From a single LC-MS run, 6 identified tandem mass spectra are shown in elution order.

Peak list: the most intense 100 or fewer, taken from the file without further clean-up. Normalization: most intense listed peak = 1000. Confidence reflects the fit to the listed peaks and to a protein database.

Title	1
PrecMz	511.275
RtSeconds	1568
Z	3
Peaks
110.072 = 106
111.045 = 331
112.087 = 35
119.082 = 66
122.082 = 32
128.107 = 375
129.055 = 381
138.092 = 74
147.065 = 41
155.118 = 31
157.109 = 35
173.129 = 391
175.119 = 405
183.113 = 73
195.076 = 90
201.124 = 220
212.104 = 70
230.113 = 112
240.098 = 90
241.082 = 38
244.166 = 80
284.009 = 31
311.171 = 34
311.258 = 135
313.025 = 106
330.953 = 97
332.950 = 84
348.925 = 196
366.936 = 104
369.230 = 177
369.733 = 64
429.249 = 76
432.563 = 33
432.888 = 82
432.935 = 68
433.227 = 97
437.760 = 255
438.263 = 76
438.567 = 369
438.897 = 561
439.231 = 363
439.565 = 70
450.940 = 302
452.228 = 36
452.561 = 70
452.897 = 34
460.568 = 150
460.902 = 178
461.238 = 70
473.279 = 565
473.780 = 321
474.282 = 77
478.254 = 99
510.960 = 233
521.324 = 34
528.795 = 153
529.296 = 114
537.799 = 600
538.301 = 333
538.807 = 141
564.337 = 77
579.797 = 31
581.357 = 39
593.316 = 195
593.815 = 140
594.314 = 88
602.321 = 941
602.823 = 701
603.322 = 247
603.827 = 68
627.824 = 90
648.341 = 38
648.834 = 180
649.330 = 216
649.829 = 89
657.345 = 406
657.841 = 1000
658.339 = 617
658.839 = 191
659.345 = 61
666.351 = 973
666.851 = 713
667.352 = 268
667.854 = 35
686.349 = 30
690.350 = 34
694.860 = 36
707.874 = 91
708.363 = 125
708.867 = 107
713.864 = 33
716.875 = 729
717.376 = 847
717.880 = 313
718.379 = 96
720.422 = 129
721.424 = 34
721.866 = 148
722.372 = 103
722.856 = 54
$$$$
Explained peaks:
y1 +R 175.12
y6 2+ 369.23
y7 2+ +H 437.76
y8 2+ +A 473.28
y9 2+ +E 537.80
y10 2+ +E 602.32
y11 2+ +Q 666.35
y12 2+ +T 716.88
y12 3+ 478.25
b2 +VT 201.12
y1-H2O 157.11
y4-NH3 564.34
y6-NH3 720.42
y7-NH3 2+ 429.25
y9-H2O 2+ 528.80
y10-H2O 2+ 593.32
y11-H2O 2+ 657.35
y11-NH3 2+ 657.84
y12-H2O 2+ 707.87
y12-NH3 2+ 708.36
b2-H2O 183.11
b3-H2O 311.17
a2 173.13
TQ-H2O internal 212.10
TQ internal 230.11
imm(H) 110.07
imm(R-NH3) 112.09
y6 2+ isotope 369.73
y7 2+ isotope 438.26
y8 2+ isotope 473.78
y8 2+ 2nd isotope 474.28
y9-H2O 2+ isotope 529.30
y9 2+ isotope 538.30
y9 2+ 2nd isotope 538.81
y10-H2O 2+ isotope 593.82
y10-H2O 2+ 2nd isotope 594.31
y10 2+ isotope 602.82
y10 2+ 2nd isotope 603.32
y10 2+ 3rd isotope 603.83
y11-NH3 2+ isotope 658.34
y11-NH3 2+ 2nd isotope 658.84
y11-NH3 2+ 3rd isotope 659.35
y11 2+ isotope 666.85
y11 2+ 2nd isotope 667.35
y11 2+ 3rd isotope 667.85
y12-NH3 2+ isotope 708.87
y12 2+ isotope 717.38
y12 2+ 2nd isotope 717.88
y12 2+ 3rd isotope 718.38
y6-NH3 isotope 721.42
Candidate: VTQEEAHGVLHRR (almost certain, 99%)
Order taken from the database: G8-R12

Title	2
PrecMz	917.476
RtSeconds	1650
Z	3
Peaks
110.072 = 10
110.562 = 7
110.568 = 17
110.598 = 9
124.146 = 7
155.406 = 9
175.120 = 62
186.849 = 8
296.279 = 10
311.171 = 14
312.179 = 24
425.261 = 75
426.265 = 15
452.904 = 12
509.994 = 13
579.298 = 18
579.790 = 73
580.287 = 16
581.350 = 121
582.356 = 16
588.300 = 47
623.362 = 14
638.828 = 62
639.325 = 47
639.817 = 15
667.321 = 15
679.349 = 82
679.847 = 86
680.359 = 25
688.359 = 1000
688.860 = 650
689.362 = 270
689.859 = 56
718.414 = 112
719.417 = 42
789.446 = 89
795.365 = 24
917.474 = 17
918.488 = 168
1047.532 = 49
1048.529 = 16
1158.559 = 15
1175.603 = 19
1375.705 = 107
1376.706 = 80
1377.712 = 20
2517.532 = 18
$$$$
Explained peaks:
y1 +R 175.12
y2 +H 312.18
y3 +L 425.26
y5 +GV 581.35
y6 +H 718.41
y7 +A 789.45
y9 +EE 1047.53
y10 +Q 1175.60
y10 2+ 588.30
y11 2+ +T 638.83
b11 1375.71
b11 2+ 688.36
y10-NH3 1158.56
y10-H2O 2+ 579.30
y10-NH3 2+ 579.79
b11-H2O 2+ 679.35
b11-NH3 2+ 679.85
precursor 3+ 917.47
imm(H) 110.07
y3 isotope 426.27
y10-NH3 2+ isotope 580.29
y5 isotope 582.36
y11 2+ isotope 639.33
b11 2+ isotope 688.86
b11 2+ 2nd isotope 689.36
b11 2+ 3rd isotope 689.86
y6 isotope 719.42
y9 isotope 1048.53
b11 isotope 1376.71
b11 2nd isotope 1377.71
Candidate: [+42.0106]-MPWKPGPHRVFVTQEEAHGVLHR (highly likely, 90%)
Order taken from the database: M1-F11, G19-V20

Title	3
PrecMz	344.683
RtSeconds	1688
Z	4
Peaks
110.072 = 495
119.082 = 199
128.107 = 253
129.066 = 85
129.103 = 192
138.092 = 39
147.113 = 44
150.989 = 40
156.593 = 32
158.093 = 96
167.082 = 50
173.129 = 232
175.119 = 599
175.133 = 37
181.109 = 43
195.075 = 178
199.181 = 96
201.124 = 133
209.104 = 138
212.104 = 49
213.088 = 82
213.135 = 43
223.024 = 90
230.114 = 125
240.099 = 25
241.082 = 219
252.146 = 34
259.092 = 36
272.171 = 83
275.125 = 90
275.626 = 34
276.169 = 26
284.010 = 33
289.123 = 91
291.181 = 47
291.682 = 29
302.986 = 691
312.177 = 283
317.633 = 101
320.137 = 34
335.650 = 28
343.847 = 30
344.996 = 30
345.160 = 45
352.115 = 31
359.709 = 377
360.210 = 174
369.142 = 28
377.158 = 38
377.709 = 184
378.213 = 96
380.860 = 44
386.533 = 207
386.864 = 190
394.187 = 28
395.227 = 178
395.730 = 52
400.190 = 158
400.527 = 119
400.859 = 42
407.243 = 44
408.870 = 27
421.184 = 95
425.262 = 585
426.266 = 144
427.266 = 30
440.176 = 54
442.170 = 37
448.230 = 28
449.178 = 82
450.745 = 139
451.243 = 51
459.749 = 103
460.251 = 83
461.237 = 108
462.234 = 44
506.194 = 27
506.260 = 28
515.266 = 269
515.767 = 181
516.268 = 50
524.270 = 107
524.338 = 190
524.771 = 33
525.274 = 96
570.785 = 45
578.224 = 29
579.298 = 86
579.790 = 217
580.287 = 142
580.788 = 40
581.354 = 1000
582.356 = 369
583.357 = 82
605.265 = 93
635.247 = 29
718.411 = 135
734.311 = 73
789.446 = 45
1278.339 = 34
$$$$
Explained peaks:
y1 +R 175.12
y2 +H 312.18
y2 2+ 156.59
y3 +L 425.26
y3 2+ 213.14
y5 +GV 581.35
y5 2+ 291.18
y6 +H 718.41
y6 2+ 359.71
y7 +A 789.45
y7 2+ 395.23
y8 2+ +E 459.75
y9 2+ +E 524.27
b2 +VT 201.12
y1-NH3 158.09
y8-H2O 2+ 450.75
y9-H2O 2+ 515.27
y10-H2O 2+ 579.30
y10-NH3 2+ 579.79
a2 173.13
AH-CO internal 181.11
AH internal 209.10
TQ-H2O internal 212.10
TQ internal 230.11
EE-H2O internal 241.08
EE internal 259.09
HGVL internal 407.24
imm(H) 110.07
y5 2+ isotope 291.68
y6 2+ isotope 360.21
y7 2+ isotope 395.73
y3 isotope 426.27
y3 2nd isotope 427.27
y8-H2O 2+ isotope 451.24
y8 2+ isotope 460.25
y9-H2O 2+ isotope 515.77
y9-H2O 2+ 2nd isotope 516.27
y9 2+ isotope 524.77
y10-NH3 2+ isotope 580.29
y10-NH3 2+ 2nd isotope 580.79
y5 isotope 582.36
y5 2nd isotope 583.36
Candidate: VTQEEAHGVLHR (almost certain, 99%)
Order taken from the database: V1-T2, G8-V9

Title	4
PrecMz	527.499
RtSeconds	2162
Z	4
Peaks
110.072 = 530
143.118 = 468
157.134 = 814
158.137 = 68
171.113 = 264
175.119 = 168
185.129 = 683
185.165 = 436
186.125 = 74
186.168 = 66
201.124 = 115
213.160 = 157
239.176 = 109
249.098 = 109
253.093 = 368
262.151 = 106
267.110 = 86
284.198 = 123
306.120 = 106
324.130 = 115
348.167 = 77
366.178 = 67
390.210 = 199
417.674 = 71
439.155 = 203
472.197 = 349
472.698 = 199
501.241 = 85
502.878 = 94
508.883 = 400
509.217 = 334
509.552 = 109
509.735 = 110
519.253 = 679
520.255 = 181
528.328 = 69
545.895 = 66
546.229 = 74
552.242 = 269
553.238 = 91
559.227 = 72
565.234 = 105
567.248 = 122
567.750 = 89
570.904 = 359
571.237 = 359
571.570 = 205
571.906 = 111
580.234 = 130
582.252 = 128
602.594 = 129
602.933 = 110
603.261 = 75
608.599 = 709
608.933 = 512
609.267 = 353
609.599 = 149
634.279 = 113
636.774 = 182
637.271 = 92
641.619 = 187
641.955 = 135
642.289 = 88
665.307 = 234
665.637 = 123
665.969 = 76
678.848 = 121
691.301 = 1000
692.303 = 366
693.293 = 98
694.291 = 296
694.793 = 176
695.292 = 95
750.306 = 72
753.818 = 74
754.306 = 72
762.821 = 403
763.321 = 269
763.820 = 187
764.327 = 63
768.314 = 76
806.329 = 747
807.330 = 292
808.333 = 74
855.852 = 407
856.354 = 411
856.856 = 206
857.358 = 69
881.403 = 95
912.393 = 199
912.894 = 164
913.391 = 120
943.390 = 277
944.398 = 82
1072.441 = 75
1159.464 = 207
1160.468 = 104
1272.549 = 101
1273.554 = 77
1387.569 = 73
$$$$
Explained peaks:
y1 +R 175.12
y2 +S 262.15
y3 +Q 390.21
y4 +E 519.25
y5 +D 634.28
y6 +G 691.30
y7 +D 806.33
y8 +H 943.39
y8 2+ 472.20
y9 +E 1072.44
y10 +S 1159.46
y10 2+ 580.23
y11 +L 1272.55
y11 2+ 636.77
y12 +D 1387.57
y12 2+ 694.29
y13 2+ +H 762.82
y13 3+ 508.88
y15 2+ +GE 855.85
y15 3+ 570.90
y16 2+ +L 912.39
y16 3+ 608.60
y17 3+ +V 641.62
y18 3+ +A 665.31
b2 +IA 185.13
b3 +V 284.20
y4-H2O 501.24
y13-H2O 2+ 753.82
y13-NH3 2+ 754.31
a2 157.13
AV-CO internal 143.12
AV internal 171.11
VL-CO internal 185.17
LS internal 201.12
VL internal 213.16
EH-H2O internal 249.10
HD internal 253.09
EH internal 267.11
GEH-H2O internal 306.12
GEH internal 324.13
HDL internal 366.18
GEHD internal 439.16
imm(H) 110.07
a2 isotope 158.14
VL-CO internal isotope 186.17
y8 2+ isotope 472.70
y13 3+ isotope 509.22
y13 3+ 2nd isotope 509.55
y4 isotope 520.26
y15 3+ isotope 571.24
y15 3+ 2nd isotope 571.57
y15 3+ 3rd isotope 571.91
y16 3+ isotope 608.93
y16 3+ 2nd isotope 609.27
y16 3+ 3rd isotope 609.60
y11 2+ isotope 637.27
y17 3+ isotope 641.96
y17 3+ 2nd isotope 642.29
y18 3+ isotope 665.64
y18 3+ 2nd isotope 665.97
y6 isotope 692.30
y12 2+ isotope 694.79
y12 2+ 2nd isotope 695.29
y13 2+ isotope 763.32
y13 2+ 2nd isotope 763.82
y13 2+ 3rd isotope 764.33
y7 isotope 807.33
y7 2nd isotope 808.33
y15 2+ isotope 856.35
y15 2+ 2nd isotope 856.86
y15 2+ 3rd isotope 857.36
y16 2+ isotope 912.89
y16 2+ 2nd isotope 913.39
y8 isotope 944.40
y10 isotope 1160.47
y11 isotope 1273.55
Candidate: IAVLGEHDLSEHDGDEQSR (almost certain, 99%)
Order taken from the database: G5-E6

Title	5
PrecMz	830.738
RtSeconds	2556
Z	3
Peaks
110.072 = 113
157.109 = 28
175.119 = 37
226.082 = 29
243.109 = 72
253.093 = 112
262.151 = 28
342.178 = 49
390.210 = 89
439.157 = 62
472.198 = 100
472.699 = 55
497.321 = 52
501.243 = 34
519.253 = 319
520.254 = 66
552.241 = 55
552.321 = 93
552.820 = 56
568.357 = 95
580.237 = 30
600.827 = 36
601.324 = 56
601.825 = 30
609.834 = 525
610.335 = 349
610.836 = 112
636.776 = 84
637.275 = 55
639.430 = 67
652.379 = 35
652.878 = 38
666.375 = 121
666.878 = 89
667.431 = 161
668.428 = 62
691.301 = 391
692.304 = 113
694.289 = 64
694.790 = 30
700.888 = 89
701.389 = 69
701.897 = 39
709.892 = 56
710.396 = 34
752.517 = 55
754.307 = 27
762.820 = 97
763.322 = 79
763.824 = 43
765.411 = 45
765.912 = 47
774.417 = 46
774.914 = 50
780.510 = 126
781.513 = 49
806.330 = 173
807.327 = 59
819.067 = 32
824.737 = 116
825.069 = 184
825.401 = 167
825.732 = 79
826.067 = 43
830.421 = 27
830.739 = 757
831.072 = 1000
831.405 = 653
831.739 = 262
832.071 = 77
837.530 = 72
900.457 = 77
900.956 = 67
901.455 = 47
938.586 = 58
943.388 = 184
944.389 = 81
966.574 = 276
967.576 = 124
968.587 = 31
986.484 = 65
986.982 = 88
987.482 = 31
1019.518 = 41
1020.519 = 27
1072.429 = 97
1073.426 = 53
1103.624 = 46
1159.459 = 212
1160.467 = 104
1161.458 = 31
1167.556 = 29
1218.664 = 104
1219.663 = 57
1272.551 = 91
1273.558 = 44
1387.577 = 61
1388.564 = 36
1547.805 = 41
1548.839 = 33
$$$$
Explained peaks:
y1 +R 175.12
y2 +S 262.15
y3 +Q 390.21
y4 +E 519.25
y6 +GD 691.30
y7 +D 806.33
y8 +H 943.39
y8 2+ 472.20
y9 +E 1072.43
y10 +S 1159.46
y10 2+ 580.24
y11 +L 1272.55
y11 2+ 636.78
y12 +D 1387.58
y12 2+ 694.29
y13 2+ +H 762.82
y21 2+ 1167.56
b4 497.32
b5 +A 568.36
b6 +V 667.43
b7 +L 780.51
b8 +G 837.53
b9 +E 966.57
b10 +H 1103.62
b10 2+ 552.32
b11 +D 1218.66
b11 2+ 609.83
b12 2+ +L 666.38
b13 2+ +S 709.89
b14 +E 1547.81
b14 2+ 774.42
b16 2+ +HD 900.46
b18 2+ +GD 986.48
y1-H2O 157.11
y4-H2O 501.24
y13-NH3 2+ 754.31
b11-H2O 2+ 600.83
b11-NH3 2+ 601.32
b13-H2O 2+ 700.89
b14-H2O 2+ 765.41
a6 639.43
a7 752.52
a9 938.59
precursor-H2O 3+ 824.74
precursor 3+ 830.74
HD internal 253.09
GEHD internal 439.16
imm(H) 110.07
y8 2+ isotope 472.70
y4 isotope 520.25
b10 2+ isotope 552.82
b11-NH3 2+ isotope 601.83
b11 2+ isotope 610.34
b11 2+ 2nd isotope 610.84
y11 2+ isotope 637.28
b12 2+ isotope 666.88
b6 isotope 668.43
y6 isotope 692.30
y12 2+ isotope 694.79
b13-H2O 2+ isotope 701.39
b13 2+ isotope 710.40
y13 2+ isotope 763.32
y13 2+ 2nd isotope 763.82
b14-H2O 2+ isotope 765.91
b14 2+ isotope 774.91
b7 isotope 781.51
y7 isotope 807.33
precursor-H2O 3+ isotope 825.07
precursor-H2O 3+ 2nd isotope 825.40
precursor-H2O 3+ 3rd isotope 825.73
precursor 3+ isotope 831.07
precursor 3+ 2nd isotope 831.41
precursor 3+ 3rd isotope 831.74
b16 2+ isotope 900.96
b16 2+ 2nd isotope 901.46
y8 isotope 944.39
b9 isotope 967.58
b9 2nd isotope 968.59
b18 2+ isotope 986.98
b18 2+ 2nd isotope 987.48
y9 isotope 1073.43
y10 isotope 1160.47
b11 isotope 1219.66
y11 isotope 1273.56
Candidate: RNLIAVLGEHDLSEHDGDEQSR (almost certain, 99%)
Order taken from the database: N2-I4, G17-D18

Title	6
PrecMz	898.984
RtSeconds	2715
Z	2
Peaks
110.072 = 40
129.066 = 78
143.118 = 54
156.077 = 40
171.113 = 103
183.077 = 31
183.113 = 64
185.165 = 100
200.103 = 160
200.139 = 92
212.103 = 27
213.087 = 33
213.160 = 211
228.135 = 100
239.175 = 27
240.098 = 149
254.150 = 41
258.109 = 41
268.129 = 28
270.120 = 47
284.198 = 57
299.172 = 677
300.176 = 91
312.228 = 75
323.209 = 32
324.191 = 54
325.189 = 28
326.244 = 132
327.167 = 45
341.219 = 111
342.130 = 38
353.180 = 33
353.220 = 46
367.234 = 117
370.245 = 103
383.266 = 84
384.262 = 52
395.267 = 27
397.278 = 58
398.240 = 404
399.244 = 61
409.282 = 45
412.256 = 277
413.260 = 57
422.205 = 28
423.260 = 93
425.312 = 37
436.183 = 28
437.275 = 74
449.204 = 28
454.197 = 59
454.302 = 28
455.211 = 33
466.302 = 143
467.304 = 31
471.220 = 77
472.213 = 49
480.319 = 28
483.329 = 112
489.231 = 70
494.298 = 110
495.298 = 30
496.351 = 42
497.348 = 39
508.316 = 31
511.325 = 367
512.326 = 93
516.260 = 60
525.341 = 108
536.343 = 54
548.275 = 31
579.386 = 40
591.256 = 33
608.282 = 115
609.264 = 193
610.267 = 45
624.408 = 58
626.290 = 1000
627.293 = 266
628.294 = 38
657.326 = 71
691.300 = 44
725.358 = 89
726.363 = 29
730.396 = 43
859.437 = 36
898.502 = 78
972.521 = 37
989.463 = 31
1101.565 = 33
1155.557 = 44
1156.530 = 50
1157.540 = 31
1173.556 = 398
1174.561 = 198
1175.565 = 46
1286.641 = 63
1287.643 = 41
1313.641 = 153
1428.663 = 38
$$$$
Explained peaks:
y1 +H 156.08
y2 +N 270.12
y4 +TT 472.21
y6 +PG 626.29
y7 +V 725.36
y9 +TY 989.46
y11 +PS 1173.56
y12 +I 1286.64
b2 +VA 171.11
b3 +Q 299.17
b4 +V 398.24
b5 +I 511.33
b6 +I 624.41
y6-H2O 608.28
y6-NH3 609.26
y11-NH3 1156.53
b5-NH3 494.30
a2 143.12
a4 370.25
a5 483.33
VI-CO internal 185.17
AQ internal 200.10
QV-CO internal 200.14
VI internal 213.16
QV internal 228.14
VPG internal 254.15
VII internal 326.24
QVI internal 341.22
AQVI internal 412.26
PSTY internal 449.20
QVII internal 454.30
PGTTN internal 471.22
PSTYV internal 548.28
imm(H) 110.07
b3 isotope 300.18
b4 isotope 399.24
AQVI internal isotope 413.26
b5-NH3 isotope 495.30
b5 isotope 512.33
y6-NH3 isotope 610.27
y6 isotope 627.29
y6 2nd isotope 628.29
y7 isotope 726.36
y11-NH3 isotope 1157.54
y11 isotope 1174.56
y11 2nd isotope 1175.57
y12 isotope 1287.64
Candidate: VAQVIIPSTYVPGTTNH (almost certain, 99%)
Order taken from the database: V1-A2, P7-S8, T9-Y10, P12-G13

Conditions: Derived from Homo sapiens. Fragment ions were generated by HCD.